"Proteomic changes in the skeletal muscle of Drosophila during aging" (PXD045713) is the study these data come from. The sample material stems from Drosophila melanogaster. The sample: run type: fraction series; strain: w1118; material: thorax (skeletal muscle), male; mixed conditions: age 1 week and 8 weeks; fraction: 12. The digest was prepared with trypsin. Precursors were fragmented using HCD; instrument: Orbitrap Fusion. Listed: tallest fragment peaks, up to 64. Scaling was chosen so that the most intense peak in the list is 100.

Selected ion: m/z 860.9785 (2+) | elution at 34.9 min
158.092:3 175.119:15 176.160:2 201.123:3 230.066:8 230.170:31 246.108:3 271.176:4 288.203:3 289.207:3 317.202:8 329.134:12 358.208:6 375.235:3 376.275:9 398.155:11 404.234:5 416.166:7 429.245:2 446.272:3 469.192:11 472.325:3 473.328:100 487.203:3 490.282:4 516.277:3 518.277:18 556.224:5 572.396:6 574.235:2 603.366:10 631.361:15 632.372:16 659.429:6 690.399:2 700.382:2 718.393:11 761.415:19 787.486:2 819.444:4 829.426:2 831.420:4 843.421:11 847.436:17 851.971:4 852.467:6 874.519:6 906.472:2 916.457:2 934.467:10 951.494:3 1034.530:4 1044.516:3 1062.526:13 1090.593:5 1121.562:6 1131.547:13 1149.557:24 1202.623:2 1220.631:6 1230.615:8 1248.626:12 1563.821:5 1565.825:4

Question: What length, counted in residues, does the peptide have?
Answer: A total of 12 residues.

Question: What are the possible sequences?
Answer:
1) (+229.16)-SSNLSESQSVPK(+229.16): 0.99

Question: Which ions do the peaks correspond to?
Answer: 376.275 (y1) | 473.328 (y2) | 572.396 (y3) | 659.429 (y4) | 787.486 (y5) | 874.519 (y6) | 1090.593 (y8) | 317.202 (b1) | 404.234 (b2) | 518.277 (b3) | 631.361 (b4) | 718.393 (b5) | 847.436 (b6) | 934.467 (b7) | 1062.526 (b8) | 1149.557 (b9) | 1248.626 (b10) | 429.245 (y6-NH3++) | 700.382 (b5-H2O) | 829.426 (b6-H2O) | 916.457 (b7-H2O) | 1044.516 (b8-H2O) | 1131.547 (b9-H2O) | 1230.615 (b10-H2O) | 289.207 (a1) | 490.282 (a3) | 603.366 (a4) | 690.399 (a5) | 819.444 (a6) | 906.472 (a7) | 1034.530 (a8) | 1121.562 (a9) | 1220.631 (a10) | 851.971 (prec-H2O++) | 852.467 (prec-NH3++) | 201.123 (int(LS)) | 230.170 (intact tag)